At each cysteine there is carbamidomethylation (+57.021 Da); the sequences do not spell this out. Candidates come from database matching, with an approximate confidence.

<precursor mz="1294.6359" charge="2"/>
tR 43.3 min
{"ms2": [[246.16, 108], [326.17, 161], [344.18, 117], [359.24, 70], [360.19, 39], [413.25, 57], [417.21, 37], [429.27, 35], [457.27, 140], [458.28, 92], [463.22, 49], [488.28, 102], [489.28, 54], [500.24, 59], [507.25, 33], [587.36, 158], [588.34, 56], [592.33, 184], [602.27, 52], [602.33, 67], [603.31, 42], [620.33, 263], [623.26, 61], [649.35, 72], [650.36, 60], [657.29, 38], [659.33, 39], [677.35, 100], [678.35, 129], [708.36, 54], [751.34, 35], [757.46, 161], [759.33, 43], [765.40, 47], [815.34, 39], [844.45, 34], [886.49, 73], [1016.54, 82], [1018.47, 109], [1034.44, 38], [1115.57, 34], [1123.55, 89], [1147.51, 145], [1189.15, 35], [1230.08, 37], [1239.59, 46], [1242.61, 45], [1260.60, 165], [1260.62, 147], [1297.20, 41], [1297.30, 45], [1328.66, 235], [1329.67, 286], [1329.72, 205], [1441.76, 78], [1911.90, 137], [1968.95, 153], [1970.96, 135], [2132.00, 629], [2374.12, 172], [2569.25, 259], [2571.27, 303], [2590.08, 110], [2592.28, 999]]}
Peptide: LTEIYGPDEELPDTEEGLVELAR
Confidence in the match: 99%
Alternative assignments: none
PTMs: none | Monoisotopic mass: 2587.2541 Da | Matched intensity: 50% | Bonds covered: 14 of 22 | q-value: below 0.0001 | Source protein: DNA-directed RNA polymerase subunit beta (rpoB, B8GZW7) | Location: 1166-1188 | Precursor neutral mass: 2587.257 Da
Labelled peaks: y2 (246.16) | b3-H2O (326.17) | b3 (344.18) | y3 (359.24) | a4 (429.27) | b4 (457.27) | y4 (488.28) | y5 (587.36) | a5 (592.33) | b5-H2O (602.33) | b5 (620.33) | b6-H2O (659.33) | b6 (677.35) | y7 (757.46) | y8 (886.49) | b9 (1018.47) | b10 (1147.51) | b11 (1260.60) | y12 (1328.66) | y12 M+1 (1329.67) | y13 (1441.76) | y17 (1911.90) | y18 (1968.95) | y19 (2132.00) | y21 (2374.12)

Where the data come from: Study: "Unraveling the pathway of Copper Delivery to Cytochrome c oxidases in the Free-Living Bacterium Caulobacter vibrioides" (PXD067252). The sample was prepared from Caulobacter vibrioides NA1000. Recorded for this sample: strain: NA1000; material: whole cells. The digestion used trypsin. Data acquired on timsTOF Pro.